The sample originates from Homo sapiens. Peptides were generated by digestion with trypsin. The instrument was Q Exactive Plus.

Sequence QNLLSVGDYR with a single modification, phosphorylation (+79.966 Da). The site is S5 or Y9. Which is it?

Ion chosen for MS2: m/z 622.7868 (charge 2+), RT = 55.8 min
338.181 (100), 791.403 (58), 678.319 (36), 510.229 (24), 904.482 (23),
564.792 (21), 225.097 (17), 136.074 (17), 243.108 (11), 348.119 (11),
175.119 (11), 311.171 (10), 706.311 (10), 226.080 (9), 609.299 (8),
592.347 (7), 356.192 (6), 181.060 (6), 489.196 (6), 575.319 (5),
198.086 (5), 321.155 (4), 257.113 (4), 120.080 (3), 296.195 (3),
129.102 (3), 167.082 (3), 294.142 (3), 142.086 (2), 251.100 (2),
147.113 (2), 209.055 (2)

ion(s): y4 at 510.229 and y5 at 609.299 | fits: S5 | does not fit: Y9. Site = S5; peptide = QNLLS[+79.9663]VGDYR.

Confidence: 99%
Marked peaks: 338.18 is y2 | 791.40 is y7-H3PO4 | 678.32 is y6-H3PO4 | 510.23 is y4 | 904.48 is y8-H3PO4 | 225.10 is b2-H2O | 136.07 is imm. Y | 243.11 is b2 | 175.12 is y1 | 226.08 is b2-NH3 | 609.30 is y5 | 356.19 is b3 | 321.16 is y2-NH3